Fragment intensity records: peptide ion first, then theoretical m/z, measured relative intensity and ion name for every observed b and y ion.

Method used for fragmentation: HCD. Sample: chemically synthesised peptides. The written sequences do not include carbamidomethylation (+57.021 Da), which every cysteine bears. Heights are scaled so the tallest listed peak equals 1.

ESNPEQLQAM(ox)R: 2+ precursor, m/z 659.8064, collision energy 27
175.1190:0.061 y1; 217.0819:0.045 b2; 322.1544:0.073 y2; 331.1248:0.091 b3; 381.7000:0.008 y6^2
393.1915:0.227 y3; 428.1776:0.008 b4; 446.2213:0.008 y7^2; 494.7477:1.000 y8^2; 521.2501:0.322 y4
551.7691:0.205 y9^2; 557.2202:0.022 b5; 595.2852:0.005 y10^2; 634.3341:0.318 y5; 685.2787:0.027 b6
762.3927:0.304 y6; 798.3629:0.025 b7; 891.4353:0.111 y7; 926.4214:0.014 b8; 988.4880:0.636 y8
997.4585:0.009 b9; 1102.5310:0.034 y9; 1144.4939:0.005 b10

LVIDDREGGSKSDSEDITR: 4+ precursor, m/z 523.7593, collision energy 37
175.1190:0.646 y1; 213.1598:0.404 b2; 276.1666:0.181 y2; 389.2507:0.545 y3; 504.2776:0.594 y4
525.7567:0.095 y9^2; 551.2554:0.490 y15^3; 589.5978:0.191 y16^3; 627.2925:0.917 y17^3; 633.3203:0.315 y5
660.3152:0.327 y18^3; 720.3522:0.970 y6; 730.3548:0.247 b14^2; 826.3795:0.163 y15^2; 835.3792:0.569 y7
883.8930:0.475 y16^2; 922.4113:1.000 y8

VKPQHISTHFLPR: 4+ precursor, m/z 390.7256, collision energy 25
175.1190:0.062 y1; 228.1707:0.047 b2; 266.6657:0.019 y4^2; 272.1717:0.146 y2; 335.1952:0.155 y5^2
369.8734:0.072 y9^3; 385.2558:0.175 y3; 385.7190:0.041 y6^2; 429.2350:0.137 y7^2; 444.9106:1.000 y11^3
485.7771:0.143 y8^2; 487.6089:0.229 y12^3; 514.7855:0.033 b9^2; 532.3242:0.382 y4; 554.3065:0.444 y9^2
590.3409:0.014 b5; 618.3358:0.042 y10^2; 666.8622:0.062 y11^2; 669.3831:0.062 y5; 770.4308:0.029 y6
857.4628:0.121 y7; 970.5469:0.048 y8

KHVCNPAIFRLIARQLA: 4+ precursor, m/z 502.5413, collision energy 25
203.1390:0.004 y2; 263.1338:0.010 b4^2; 266.1612:0.010 b2; 320.1552:0.070 b5^2; 365.2296:0.021 b3
368.6816:0.115 b6^2; 400.9240:0.008 y10^3; 404.2001:0.224 b7^2; 408.5537:0.007 b10^3; 456.9540:0.570 y12^3
460.7422:0.018 b8^2; 470.8062:0.007 y8^2; 483.9431:0.015 b12^3; 494.9683:0.019 y13^3; 525.2602:0.046 b4
544.3404:0.209 y9^2; 548.3118:0.042 y14^3; 558.3358:0.017 y5; 581.3347:0.012 y15^3; 600.8824:1.000 y10^2
627.0209:0.029 y16^3; 636.4009:0.208 y11^2; 639.3032:0.120 b5; 668.8690:0.006 b11^2; 684.9274:0.494 y12^2
741.9488:0.025 y13^2; 807.3930:0.019 b7

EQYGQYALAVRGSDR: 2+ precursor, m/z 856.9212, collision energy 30
175.1190:1.000 y1; 258.1085:0.195 b2; 421.1718:0.029 b3; 434.1994:0.244 y4; 554.2989:0.029 y10^2
606.2518:0.024 b5; 646.8389:0.124 y12^2; 728.3706:0.223 y13^2; 792.3999:0.952 y14^2; 840.3522:0.029 b7
1279.6429:0.107 b11; 1538.7234:0.551 b14

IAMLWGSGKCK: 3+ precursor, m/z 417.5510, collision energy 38
147.1128:0.353 y1; 185.1284:0.329 b2; 307.1435:0.676 y2; 316.1689:0.054 b3; 411.7000:0.116 y7^2
435.2384:0.103 y3; 492.2599:0.182 y4; 579.2919:0.290 y5; 636.3134:1.000 y6; 822.3927:0.644 y7
935.4767:0.145 y8

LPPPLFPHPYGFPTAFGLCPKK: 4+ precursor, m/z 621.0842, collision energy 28
147.1128:0.053 y1; 211.1441:0.308 b2; 308.1969:0.025 b3; 351.7020:0.038 y6^2; 372.2605:0.063 y3
425.2362:0.095 y7^2; 450.2605:0.024 b8^2; 460.7548:0.034 y8^2; 528.2744:0.122 y14^3; 532.2912:0.058 y4
559.8050:0.153 y10^2; 633.3392:0.025 y11^2; 645.3752:0.065 y5; 661.8499:0.024 y12^2; 682.3635:0.066 b12^2
702.3967:0.227 y6; 725.3801:0.189 y19^3; 757.7310:1.000 y20^3; 790.0819:0.056 y21^3; 791.9080:0.181 y14^2
816.9323:0.033 b15^2; 849.4651:0.161 y7; 908.9638:0.031 y16^2; 920.5023:0.101 y8; 982.4980:0.035 y17^2
1021.5499:0.029 y9; 1087.5664:0.054 y19^2; 1118.6027:0.112 y10

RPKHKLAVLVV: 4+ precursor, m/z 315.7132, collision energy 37
118.0863:1.000 y1; 217.1547:0.078 y2; 254.1611:0.235 b2; 324.2086:0.182 b5^2; 380.7507:0.209 b6^2
416.2692:0.373 b7^2; 465.8034:0.218 b8^2; 519.3150:0.327 b4; 647.4100:0.276 b5; 760.4941:0.202 b6

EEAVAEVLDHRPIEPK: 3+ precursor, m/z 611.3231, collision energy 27
147.1128:0.071 y1; 187.1077:0.032 y3^2; 244.1656:0.191 y2; 259.0925:0.113 b2; 330.1296:0.073 b3
429.1980:0.025 b4; 438.7561:0.075 y7^2; 496.2696:0.052 y8^2; 552.8116:0.068 y9^2; 602.3458:0.231 y10^2
666.8671:0.301 y11^2; 702.3857:1.000 y12^2; 730.3806:0.045 b13^2; 751.9199:0.225 y13^2; 787.4385:0.416 y14^2
794.9019:0.047 b14^2; 841.4302:0.028 b8; 876.5050:0.034 y7; 991.5320:0.031 y8

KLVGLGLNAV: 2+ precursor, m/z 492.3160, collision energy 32
118.0863:0.887 y1; 189.1234:0.708 y2; 242.1863:0.195 b2; 284.6945:0.030 b6^2; 303.1663:0.141 y3
341.2547:0.506 b3; 398.2762:0.112 b4; 416.2504:0.022 y4; 433.7766:0.230 b9^2; 473.2718:0.021 y5
511.3603:0.665 b5; 568.3817:0.837 b6; 586.3559:0.013 y6; 643.3774:0.032 y7; 681.4658:0.792 b7
742.4457:0.023 y8; 795.5087:1.000 b8; 866.5458:0.406 b9

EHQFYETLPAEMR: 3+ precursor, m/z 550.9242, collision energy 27
175.1190:0.014 y1; 267.1088:0.024 b2; 302.1496:0.450 y5^2; 306.1594:0.057 y2; 358.6916:0.024 y6^2
395.1674:0.038 b3; 417.6745:0.008 b6^2; 435.2020:0.037 y3; 468.1983:0.037 b7^2; 506.2391:0.086 y4
524.7404:0.004 b8^2; 542.2358:0.060 b4; 603.2919:1.000 y5; 705.2991:0.062 b5; 716.3760:0.027 y6
817.4236:0.028 y7; 834.3417:0.081 b6; 935.3893:0.130 b7; 946.4662:0.007 y8; 1048.4734:0.037 b8